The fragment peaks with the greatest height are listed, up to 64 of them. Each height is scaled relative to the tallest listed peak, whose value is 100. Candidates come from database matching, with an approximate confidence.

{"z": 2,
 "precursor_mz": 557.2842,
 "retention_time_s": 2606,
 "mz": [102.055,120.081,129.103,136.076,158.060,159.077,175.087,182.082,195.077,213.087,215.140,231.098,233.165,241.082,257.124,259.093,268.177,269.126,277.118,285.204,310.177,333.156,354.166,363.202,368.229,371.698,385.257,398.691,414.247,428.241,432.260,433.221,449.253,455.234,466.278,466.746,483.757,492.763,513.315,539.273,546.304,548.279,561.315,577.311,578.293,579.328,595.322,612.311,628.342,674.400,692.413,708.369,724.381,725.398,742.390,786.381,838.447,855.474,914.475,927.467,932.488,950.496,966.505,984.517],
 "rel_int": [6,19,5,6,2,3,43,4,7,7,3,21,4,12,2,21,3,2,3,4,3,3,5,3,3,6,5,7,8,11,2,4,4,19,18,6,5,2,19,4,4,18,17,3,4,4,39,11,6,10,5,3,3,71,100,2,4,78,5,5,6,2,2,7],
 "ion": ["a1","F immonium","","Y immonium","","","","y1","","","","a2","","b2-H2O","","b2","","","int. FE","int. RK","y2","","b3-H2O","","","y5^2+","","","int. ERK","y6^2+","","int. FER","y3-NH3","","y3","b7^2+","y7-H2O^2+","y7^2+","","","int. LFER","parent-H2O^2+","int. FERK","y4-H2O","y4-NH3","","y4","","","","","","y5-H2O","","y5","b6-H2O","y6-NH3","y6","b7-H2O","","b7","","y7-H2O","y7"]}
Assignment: EELFERKY
Probability: 99%
Other contenders: none
Elemental formula: C51H76N12O16
Backbone bonds with an ion: 7 of 7
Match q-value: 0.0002
Protein's organism: Homo sapiens
Measured neutral mass: 1112.554 Da
Residues whose order the peaks leave open: none

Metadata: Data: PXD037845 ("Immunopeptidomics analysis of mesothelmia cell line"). Species of origin: Homo sapiens. Take into account that no protease digestion was applied to these peptides. MS/MS acquired on Orbitrap Fusion.